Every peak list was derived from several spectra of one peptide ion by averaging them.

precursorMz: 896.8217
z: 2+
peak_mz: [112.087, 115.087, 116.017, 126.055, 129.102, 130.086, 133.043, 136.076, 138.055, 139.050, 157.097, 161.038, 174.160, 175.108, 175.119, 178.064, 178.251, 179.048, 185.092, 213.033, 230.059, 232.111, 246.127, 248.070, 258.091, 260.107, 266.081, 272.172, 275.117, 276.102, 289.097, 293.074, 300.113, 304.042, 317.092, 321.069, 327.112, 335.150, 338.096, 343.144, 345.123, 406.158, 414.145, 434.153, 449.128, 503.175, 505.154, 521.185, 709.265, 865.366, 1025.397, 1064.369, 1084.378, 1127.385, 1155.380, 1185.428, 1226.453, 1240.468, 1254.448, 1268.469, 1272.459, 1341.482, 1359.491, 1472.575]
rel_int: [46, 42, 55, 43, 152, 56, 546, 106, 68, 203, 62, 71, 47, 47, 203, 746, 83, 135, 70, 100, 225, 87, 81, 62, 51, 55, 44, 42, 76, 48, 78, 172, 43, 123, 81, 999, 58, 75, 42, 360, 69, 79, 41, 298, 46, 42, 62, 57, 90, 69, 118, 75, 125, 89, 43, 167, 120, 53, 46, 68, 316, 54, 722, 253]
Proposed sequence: C[Carbamidomethyl]C[Carbamidomethyl]ISSC[Carbamidomethyl]C[Carbamidomethyl]RPSC[Carbamidomethyl]C[Carbamidomethyl]VS
Conf.: 99%
Modifications: carbamidomethylation on C1, carbamidomethylation on C2, carbamidomethylation on C6, carbamidomethylation on C7, carbamidomethylation on C11 and carbamidomethylation on C12; Chemical formula: C64H109N23O25S6; Theoretical neutral mass: 1791.6289 Da; Bond coverage: 8 of 13; Order taken from the database: P9-S10, C11-S14
Assignments: 112.087 is immonium R-NH3; 133.043 is a1; 157.097 is int. PS-CO; 185.092 is int. PS; 230.059 is int. SC[Carbamidomethyl]-H2O; 232.111 is int. C[Carbamidomethyl]V-CO; 248.070 is int. SC[Carbamidomethyl]; 260.107 is int. C[Carbamidomethyl]V; 293.074 is a2; 321.069 is b2; 327.112 is int. PSC[Carbamidomethyl]-H2O; 345.123 is int. PSC[Carbamidomethyl]; 406.158 is a3; 434.153 is b3; 503.175 is b4-H2O; 505.154 is int. PSC[Carbamidomethyl]C[Carbamidomethyl]; 521.185 is b4; 709.265 is y6; 865.366 is y7; 1025.397 is y8; 1084.378 is b8; 1185.428 is y9; 1240.468 is a10; 1254.448 is y10-H2O; 1268.469 is b10; 1272.459 is y10; 1341.482 is y11-H2O; 1359.491 is y11; 1472.575 is y12

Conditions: The sample is from Homo sapiens. The experiment used HCD for fragmentation.